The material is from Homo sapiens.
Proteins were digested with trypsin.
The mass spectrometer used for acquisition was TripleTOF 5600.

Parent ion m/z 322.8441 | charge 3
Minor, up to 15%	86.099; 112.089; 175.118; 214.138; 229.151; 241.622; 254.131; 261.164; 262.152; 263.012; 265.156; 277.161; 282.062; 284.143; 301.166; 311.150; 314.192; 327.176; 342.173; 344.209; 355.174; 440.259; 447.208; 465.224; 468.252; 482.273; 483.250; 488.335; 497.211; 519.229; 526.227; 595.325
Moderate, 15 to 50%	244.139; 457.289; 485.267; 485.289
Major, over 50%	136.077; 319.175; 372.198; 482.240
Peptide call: RSQIYGSR
ID confidence: 99%
Alternative assignments: -
PTMs: none | Theoretical neutral mass: 965.5043 Da | Precursor mass error: +6.4 ppm | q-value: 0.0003 | From protein: X-ray repair cross-complementing protein 6 (XRCC6, P12956) | Observed mass: 965.510 Da | Order not shown by the fragments: R1-S2
Peaks accounted for: 86.099: L/I immonium | 112.089: R-17 immonium | 136.077: Y immonium | 175.118: y1 | 241.622: y4^2 | 244.139: b2 | 262.152: y2 | 301.166: y3-18 | 319.175: y3 | 344.209: a3 | 355.174: b3-17 | 372.198: b3 | 457.289: a4 | 468.252: b4-17 | 482.240: y4 | 485.289: b4 | 595.325: y5